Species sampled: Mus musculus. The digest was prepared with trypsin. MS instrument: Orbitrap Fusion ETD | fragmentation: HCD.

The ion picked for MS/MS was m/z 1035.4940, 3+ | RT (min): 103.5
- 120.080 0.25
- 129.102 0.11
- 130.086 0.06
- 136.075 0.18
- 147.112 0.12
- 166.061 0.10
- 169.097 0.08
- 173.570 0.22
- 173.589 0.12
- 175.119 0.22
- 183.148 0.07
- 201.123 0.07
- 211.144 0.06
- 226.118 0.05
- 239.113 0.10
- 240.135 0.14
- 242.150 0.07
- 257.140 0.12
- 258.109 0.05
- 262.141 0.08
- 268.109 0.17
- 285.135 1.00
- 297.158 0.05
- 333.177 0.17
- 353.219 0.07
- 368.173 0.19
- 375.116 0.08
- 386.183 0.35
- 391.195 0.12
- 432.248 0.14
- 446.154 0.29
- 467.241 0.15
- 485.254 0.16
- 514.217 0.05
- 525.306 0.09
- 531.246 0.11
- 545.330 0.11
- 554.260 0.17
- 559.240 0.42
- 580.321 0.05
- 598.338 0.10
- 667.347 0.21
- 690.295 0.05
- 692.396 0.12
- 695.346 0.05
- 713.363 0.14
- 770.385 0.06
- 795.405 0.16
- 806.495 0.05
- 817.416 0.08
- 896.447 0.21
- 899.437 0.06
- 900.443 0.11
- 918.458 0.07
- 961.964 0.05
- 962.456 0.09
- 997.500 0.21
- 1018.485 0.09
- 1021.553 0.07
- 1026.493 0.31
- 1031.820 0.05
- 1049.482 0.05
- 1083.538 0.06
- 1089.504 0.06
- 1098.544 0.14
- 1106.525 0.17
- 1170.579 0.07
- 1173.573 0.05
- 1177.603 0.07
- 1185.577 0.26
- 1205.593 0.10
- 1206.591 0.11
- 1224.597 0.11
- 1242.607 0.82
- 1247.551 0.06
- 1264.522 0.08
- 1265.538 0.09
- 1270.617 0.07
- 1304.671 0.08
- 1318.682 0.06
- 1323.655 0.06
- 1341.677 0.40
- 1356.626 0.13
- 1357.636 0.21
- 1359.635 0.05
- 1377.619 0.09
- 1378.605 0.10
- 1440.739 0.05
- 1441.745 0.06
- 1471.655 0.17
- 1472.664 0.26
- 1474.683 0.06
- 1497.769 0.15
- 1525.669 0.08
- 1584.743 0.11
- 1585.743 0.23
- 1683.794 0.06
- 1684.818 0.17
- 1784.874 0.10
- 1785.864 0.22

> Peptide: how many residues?
29 amino acid residues.

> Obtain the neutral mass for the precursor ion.
M = (m/z − 1.00728) × 3 = 3103.460 Da.

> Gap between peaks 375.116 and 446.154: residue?
The gap amounts to 71.038; the matching residue is alanine (A) at residue mass 71.037.

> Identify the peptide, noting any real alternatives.
GC[+45.9877]PAALPLSNLYETMGVVGSTTTQLYTDR, 99%

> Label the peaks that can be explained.
1242.61 (y11), 559.24 (b6), 1341.68 (y12), 446.15 (b5), 1185.58 (y10), 175.12 (y1), 667.35 (y5), 1357.64 (b13-H2O), 896.45 (y7), 997.50 (y8), 136.08 (Y immonium), 554.26 (y4), 795.41 (y6), 1497.77 (y14), 1098.54 (y9), 240.14 (int PAA), 391.20 (y3), 531.25 (a6), 1224.60 (y11-H2O), 525.31 (int PLSNL), 375.12 (b4), 353.22 (int PAAL), 1323.66 (y12-H2O), 1083.54 (b11), 1441.75 (y13 isotope), 1440.74 (y13)
Further peaks fit a co-eluting peptide: FHTVIDGEC[+45.9877]SEIFLVADK (2+, m/z 1034.99): 147.11 (y1), 262.14 (y2), 285.14 (b2), 333.18 (y3), 386.18 (b3), 432.25 (y4), 485.25 (b4), 545.33 (y5), 598.34 (b5), 713.36 (b6), 770.39 (b7), 1356.63 (y12), 1471.66 (y13), 1584.74 (y14), 1683.79 (y15)